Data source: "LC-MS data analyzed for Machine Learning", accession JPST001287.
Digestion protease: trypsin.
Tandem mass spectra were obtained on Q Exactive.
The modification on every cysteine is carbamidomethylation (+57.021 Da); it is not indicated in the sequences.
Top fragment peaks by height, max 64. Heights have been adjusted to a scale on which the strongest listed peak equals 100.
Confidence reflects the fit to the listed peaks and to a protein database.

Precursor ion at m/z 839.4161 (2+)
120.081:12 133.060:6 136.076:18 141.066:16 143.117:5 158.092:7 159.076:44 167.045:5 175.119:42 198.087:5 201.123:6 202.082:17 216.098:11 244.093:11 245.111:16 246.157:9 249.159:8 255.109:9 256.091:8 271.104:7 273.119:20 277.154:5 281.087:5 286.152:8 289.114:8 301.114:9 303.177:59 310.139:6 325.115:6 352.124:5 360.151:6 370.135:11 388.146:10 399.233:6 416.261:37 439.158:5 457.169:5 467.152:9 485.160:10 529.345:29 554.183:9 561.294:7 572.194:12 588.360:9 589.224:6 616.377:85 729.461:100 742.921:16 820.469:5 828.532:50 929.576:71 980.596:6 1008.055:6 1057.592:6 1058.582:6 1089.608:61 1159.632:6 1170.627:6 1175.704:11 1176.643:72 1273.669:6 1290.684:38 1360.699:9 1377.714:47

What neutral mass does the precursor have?
1676.818 Da, where the mass equals 2 times (m/z − 1.00728).

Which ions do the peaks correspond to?
175.12 y1
246.16 y2
303.18 y3
416.26 y4
529.35 y5
616.38 y6
729.46 y7
828.53 y8
929.58 y9
1089.61 y10
1176.64 y11
1290.68 y12
1377.71 y13
301.11 b4
388.15 b5
589.22 b7
158.09 y1-NH3
286.15 y3-NH3
399.23 y4-NH3
1360.70 y13-NH3
370.14 b5-H2O
485.16 b6-NH3
572.19 b7-NH3
202.08 a3
273.12 a4
360.15 a5
141.07 int AS-H2O
159.08 int AS
201.12 int TV
244.09 int GN[Deamidated]A
271.10 int SNS-H2O
289.11 int SNS

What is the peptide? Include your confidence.
GGN[Deamidated]ASNSCTVLSLLGAR
Probability: 95%